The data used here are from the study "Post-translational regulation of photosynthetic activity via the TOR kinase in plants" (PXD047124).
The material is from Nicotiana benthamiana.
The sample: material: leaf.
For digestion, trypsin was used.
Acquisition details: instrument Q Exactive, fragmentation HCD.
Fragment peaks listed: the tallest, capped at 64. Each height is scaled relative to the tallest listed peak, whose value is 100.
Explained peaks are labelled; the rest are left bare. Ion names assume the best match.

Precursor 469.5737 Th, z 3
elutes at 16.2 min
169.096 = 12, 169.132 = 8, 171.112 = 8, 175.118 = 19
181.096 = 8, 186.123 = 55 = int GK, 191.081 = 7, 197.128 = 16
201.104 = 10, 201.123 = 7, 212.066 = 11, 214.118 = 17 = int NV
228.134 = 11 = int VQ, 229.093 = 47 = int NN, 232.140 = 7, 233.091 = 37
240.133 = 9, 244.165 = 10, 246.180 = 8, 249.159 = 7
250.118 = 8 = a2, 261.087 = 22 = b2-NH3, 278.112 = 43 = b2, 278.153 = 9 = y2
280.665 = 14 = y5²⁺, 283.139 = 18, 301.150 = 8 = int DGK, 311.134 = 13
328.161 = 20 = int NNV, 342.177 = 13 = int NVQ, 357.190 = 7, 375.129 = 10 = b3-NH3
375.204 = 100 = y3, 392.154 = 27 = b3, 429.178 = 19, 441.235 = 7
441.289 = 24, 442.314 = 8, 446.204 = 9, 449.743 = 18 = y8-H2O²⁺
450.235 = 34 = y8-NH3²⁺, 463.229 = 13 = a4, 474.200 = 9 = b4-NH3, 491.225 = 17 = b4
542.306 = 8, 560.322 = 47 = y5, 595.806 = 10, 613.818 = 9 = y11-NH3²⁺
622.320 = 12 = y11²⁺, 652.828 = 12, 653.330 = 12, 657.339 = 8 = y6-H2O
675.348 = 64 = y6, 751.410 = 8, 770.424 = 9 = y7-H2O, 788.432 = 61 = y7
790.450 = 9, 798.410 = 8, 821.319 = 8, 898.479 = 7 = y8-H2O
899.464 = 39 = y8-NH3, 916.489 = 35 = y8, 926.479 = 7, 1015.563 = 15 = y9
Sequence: YNNVQLDGKPMK
Chance of being right: 99%
Mods: none
Precursor mass error: -2.2 ppm
Precursor neutral mass: 1405.699 Da
Order taken from the database: G8-K9, M11-K12